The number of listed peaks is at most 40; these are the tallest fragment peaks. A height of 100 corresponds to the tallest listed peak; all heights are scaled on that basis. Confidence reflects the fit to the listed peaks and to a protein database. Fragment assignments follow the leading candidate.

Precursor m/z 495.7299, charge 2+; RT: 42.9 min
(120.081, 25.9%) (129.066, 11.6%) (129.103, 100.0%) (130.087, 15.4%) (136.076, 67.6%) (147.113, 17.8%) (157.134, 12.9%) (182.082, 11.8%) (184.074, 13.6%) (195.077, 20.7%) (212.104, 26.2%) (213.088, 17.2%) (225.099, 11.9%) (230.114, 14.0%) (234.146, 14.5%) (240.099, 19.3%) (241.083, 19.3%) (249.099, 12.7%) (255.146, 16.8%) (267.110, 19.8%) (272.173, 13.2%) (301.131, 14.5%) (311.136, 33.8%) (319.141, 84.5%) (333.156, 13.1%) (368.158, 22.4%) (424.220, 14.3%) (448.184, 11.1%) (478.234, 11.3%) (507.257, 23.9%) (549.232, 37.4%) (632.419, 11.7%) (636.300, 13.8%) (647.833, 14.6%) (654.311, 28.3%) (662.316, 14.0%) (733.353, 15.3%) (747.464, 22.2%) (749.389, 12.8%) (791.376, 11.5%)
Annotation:
y1 +Y	182.082
y2 +H	319.141
y3 +E	448.184
y4 +T	549.232
y5 +L	662.316
y6 +A	733.353
y2-H2O	301.131
b2-H2O	240.099
b2-NH3	241.083
b3-H2O	311.136
b4-H2O	424.220
b6-H2O	654.311
b7-H2O	791.376
a2	230.114
EH-H2O internal	249.099
EH internal	267.110
TEH internal	368.158
imm(Y)	136.076
Leading candidate: QEALTEHY
Reliability: confident, 99%
Other contenders: none
Modified residues: none; Theoretical neutral mass: 989.4454 Da; Mass error: -0.2 ppm; Bond coverage: 6 of 7; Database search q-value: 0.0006; Source protein: Protein BTG2 (BTG2, P78543); Taxon: Homo sapiens; Order not shown by the fragments: Q1-E2

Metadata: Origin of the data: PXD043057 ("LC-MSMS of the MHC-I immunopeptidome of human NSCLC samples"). Sample origin: Homo sapiens. Conditions of this sample: material: lung tumor tissue; clinical group: non-small cell lung carcinoma; extract: MHC class I immunoprecipitation (W6/32), eluted peptides. Data were acquired on peptides that had not been treated with a protease. The mass spectrometer was orbitrap.